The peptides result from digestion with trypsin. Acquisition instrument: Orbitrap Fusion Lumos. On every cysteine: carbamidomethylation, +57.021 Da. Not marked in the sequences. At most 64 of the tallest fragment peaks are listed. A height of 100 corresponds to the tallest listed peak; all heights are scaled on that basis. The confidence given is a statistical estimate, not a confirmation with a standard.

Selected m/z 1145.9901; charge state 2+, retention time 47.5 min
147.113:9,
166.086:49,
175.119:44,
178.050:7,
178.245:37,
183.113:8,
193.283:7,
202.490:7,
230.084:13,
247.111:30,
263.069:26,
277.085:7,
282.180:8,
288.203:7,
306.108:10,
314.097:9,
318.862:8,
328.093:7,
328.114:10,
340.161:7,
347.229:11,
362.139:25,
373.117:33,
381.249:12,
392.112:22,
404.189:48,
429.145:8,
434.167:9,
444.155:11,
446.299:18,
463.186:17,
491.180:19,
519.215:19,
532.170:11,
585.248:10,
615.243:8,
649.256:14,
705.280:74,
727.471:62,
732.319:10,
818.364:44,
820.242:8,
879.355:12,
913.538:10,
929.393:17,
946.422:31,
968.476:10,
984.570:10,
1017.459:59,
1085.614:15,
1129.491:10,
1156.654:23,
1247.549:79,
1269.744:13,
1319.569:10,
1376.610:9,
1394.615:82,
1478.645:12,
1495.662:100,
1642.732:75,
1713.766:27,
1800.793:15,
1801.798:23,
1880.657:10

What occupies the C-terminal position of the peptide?
It is arginine (R).

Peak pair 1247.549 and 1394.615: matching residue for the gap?
The peaks are 147.066 apart, matching phenylalanine (F) with residue mass 147.068.

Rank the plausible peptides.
{"VM[+15.9949]DESAFTFTEAQLGEDNDR": "very high"}

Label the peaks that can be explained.
175.119 y1; 404.189 y3; 519.215 y4; 705.280 y6; 818.364 y7; 946.422 y8; 1017.459 y9; 1247.549 y11; 1394.615 y12; 1495.662 y13; 1642.732 y14; 1713.766 y15; 1800.793 y16; 247.111 b2; 362.139 b3; 491.180 b4; 929.393 y8-NH3; 1376.610 y12-H2O; 1478.645 y13-NH3; 183.113 b2-CH4SO; 585.248 b6-CH4SO; 732.319 b7-CH4SO; 879.355 b8-H2O; 463.186 a4; 263.069 internal M[+15.9949]D; 392.112 internal M[+15.9949]DE; 1801.798 y16 13C

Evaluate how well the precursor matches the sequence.
The mass error is -1.7 ppm, as the calculated m/z is 1145.9921.

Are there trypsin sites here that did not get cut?
No, none.

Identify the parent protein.
TonB-dependent receptor (CUC04_01990, A0A2G9IFD4), residues 37 to 56; the same sequence is also encoded elsewhere (other genes: 11).